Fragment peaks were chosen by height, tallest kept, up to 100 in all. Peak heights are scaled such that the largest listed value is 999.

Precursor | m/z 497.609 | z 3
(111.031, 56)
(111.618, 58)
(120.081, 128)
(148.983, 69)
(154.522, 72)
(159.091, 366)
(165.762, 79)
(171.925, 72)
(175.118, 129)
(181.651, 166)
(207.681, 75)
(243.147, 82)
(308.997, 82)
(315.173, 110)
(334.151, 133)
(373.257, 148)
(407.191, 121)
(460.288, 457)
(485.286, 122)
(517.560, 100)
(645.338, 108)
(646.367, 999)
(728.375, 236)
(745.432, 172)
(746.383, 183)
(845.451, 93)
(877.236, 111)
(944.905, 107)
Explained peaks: 175.118 y1, 373.257 y3, 460.288 y4, 646.367 y5, 745.432 y6, 645.338 b6, 746.383 b7, 845.451 b8, 315.173 y5-17(2+), 728.375 b7-18, 159.091 imm. W
Best candidate: IHAPPETVWSVVR
Est. probability: 99%
Chemical formula: C69H107N19O18
Theoretical neutral mass: 1489.8041 Da
Bonds covered: 6 of 12
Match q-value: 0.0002
Precursor neutral mass: 1489.805 Da
Order not fixed by the main ion series: I1-E6

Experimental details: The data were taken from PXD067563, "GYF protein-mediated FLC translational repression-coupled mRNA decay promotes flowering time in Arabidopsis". Species of origin: Arabidopsis thaliana. Conditions of this sample: material: seedlings; time: 1 week old; genotype: gyf-1 complemented with pGYF1-GYF1-GFP; treatment: GFP-Trap pull-down; extract: GFP-Trap immunoprecipitate, on-bead digest. The digest was prepared with trypsin. Mass spectrometer: Orbitrap Eclipse. Fragmentation method: HCD.